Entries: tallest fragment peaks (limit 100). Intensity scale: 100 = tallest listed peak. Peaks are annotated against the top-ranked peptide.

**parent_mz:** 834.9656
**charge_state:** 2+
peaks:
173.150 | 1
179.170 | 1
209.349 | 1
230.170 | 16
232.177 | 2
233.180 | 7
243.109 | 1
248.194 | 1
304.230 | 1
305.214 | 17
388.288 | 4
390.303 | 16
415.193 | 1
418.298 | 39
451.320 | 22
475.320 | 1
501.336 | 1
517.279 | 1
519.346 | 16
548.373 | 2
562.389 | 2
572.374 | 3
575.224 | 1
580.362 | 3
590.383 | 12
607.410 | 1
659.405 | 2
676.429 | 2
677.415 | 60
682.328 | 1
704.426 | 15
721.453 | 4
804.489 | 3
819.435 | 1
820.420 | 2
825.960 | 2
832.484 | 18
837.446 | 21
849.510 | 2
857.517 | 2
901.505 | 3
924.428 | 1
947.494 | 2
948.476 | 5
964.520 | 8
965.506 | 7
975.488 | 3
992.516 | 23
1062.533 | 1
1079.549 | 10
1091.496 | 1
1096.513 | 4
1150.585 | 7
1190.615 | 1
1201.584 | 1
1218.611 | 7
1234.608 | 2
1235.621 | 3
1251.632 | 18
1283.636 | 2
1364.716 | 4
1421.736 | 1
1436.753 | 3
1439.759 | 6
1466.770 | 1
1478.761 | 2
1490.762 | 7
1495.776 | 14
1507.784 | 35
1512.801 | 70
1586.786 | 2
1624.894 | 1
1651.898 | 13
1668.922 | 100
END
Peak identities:
1668.92 precursor
677.42 y3
418.30 b1
992.52 b6
451.32 y1
837.45 y4
1251.63 y8
832.48 b5
305.21 tag ion
390.30 a1
519.35 b2
704.43 b4
590.38 b3
1079.55 y6
964.52 a6
1150.59 y7
965.51 y5
1218.61 b8
948.48 y5-NH3
804.49 a5
1235.62 y8-NH3 iso1
572.37 b3-H2O
580.36 y2
975.49 b6-NH3
825.96 precursor-H2O²⁺
562.39 a3
947.49 y5-H2O
820.42 y4-NH3
1234.61 y8-NH3
676.43 a4
659.41 y3-H2O
1201.58 b8-NH3
1190.62 a8
415.19 int TANQ
501.34 b2-H2O
819.44 y4-H2O
243.11 int NQ
Peptide call: (tmtpro)-ITANQC(cam)PEK(tmtpro) (0.99)
Formula: C59[13C]14H123N15[15N]4O22S
Monoisotopic mass: 1667.9162 Da
Error: +0.3 ppm
Cleavages seen: 8 of 8
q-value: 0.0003
Protein's organism: Python bivittatus
Neutral mass: 1667.917 Da

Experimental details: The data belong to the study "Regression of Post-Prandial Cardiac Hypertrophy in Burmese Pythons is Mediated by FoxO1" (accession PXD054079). organism=Python bivittatus. Sample conditions: material: heart ventricle tissue; mixed: pooled feeding timepoints (TMT multiplex). The digest was prepared with trypsin. These spectra were measured on Q Exactive HF-X. Fragment peaks have been charge-reduced to 1+ wherever their charge could be determined.